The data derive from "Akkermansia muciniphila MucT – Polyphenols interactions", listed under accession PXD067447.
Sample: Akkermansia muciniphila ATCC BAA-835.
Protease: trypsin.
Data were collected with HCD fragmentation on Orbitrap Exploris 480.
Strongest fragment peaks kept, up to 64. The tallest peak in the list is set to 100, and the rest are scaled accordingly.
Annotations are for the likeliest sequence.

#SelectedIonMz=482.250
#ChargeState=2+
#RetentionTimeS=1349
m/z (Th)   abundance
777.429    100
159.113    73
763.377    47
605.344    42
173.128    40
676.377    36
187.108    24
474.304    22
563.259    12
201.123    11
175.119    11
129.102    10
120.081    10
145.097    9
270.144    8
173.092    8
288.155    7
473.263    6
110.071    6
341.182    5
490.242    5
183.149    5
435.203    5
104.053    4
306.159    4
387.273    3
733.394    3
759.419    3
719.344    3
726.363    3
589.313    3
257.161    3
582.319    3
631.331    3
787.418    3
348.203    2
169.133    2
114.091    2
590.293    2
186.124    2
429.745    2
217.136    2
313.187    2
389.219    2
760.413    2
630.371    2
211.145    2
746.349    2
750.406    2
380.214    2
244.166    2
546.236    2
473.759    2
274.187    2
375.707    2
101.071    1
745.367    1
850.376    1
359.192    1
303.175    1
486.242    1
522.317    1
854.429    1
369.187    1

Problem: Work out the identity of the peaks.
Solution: 175.119 = y1 +R | 306.159 = y2 +M | 435.203 = y3 +E | 563.259 = y4 +Q | 763.377 = y6 +SL | 201.123 = b2 +SL | 288.155 = b3 +S | 546.236 = y4-NH3 | 745.367 = y6-H2O | 746.349 = y6-NH3 | 270.144 = b3-H2O | 173.128 = a2 | 101.071 = imm. Q | 104.053 = imm. M

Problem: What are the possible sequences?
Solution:
1. SLSLQEMR (0.99)
Looks chimeric with: SVTAMSIVR [z=2] - 187.108 = b2 | 274.187 = y2 | 359.192 = b4 | 387.273 = y3 | 474.304 = y4 | 605.344 = y5 | 676.377 = y6 | 777.429 = y7